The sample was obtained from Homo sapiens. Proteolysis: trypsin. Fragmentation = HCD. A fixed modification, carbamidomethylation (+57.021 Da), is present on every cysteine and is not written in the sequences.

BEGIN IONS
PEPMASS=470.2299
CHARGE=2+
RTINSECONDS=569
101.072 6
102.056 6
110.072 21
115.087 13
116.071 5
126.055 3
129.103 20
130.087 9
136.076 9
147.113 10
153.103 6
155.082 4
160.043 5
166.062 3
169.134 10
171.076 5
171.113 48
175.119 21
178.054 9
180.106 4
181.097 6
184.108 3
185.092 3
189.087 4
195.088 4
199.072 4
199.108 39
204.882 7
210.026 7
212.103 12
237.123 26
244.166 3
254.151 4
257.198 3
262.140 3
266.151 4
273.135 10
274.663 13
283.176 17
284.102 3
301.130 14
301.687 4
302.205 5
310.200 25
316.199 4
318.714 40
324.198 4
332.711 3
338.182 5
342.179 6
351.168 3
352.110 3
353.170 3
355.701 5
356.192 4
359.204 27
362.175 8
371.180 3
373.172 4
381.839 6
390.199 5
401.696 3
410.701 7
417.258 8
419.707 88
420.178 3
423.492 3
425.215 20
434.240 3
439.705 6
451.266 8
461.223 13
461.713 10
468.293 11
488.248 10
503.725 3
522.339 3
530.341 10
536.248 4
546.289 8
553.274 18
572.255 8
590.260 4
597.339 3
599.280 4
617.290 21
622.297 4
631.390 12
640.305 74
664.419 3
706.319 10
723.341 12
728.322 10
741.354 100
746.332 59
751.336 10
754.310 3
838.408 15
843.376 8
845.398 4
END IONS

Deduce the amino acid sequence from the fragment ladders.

Precursor record: m/z 470.2299 | charge 2+ | neutral mass 938.445 Da.

y series, read from the C-terminus, starting from water plus a proton (19.018):
y1 175.119: +156.101 = R
y2 338.182: +163.063 = Y
y3 425.215: +87.033 = S
y4 553.274: +128.059 = Q
y5 640.305: +87.031 = S
y6 741.354: +101.049 = T
y7 838.408: +97.054 = P
What is left from the last y ion to MH+: 101.04 = T

The peptide matched here is TPTSQSYR; its mass is calculated as 938.446 Da.

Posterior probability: 0.99
Peak identities: Imm-Q at 101.072, Imm-Y at 136.076, int. TS-H2O at 171.076, a2 at 171.113, y1 at 175.119, b2-H2O at 181.097, int. TS at 189.087, b2 at 199.108, y2 at 338.182, y6-H2O^2+ at 362.175, y6^2+ at 371.180, y7-H2O^2+ at 410.701, y7^2+ at 419.707, y3 at 425.215, precursor-H2O^2+ at 461.223, precursor-NH3^2+ at 461.713, y4-NH3 at 536.248, y4 at 553.274, y5-H2O at 622.297, y5 at 640.305, y6-H2O at 723.341, y6 at 741.354, y7 at 838.408
Likely co-fragmented peptide: KKPNPVEEEPSR/3 at m/z 470.59, with b2 at 257.198, y3 at 359.204, b4 at 468.293, y4 at 488.248, y5 at 617.290, b6 at 664.419, y6 at 746.332, y7 at 845.398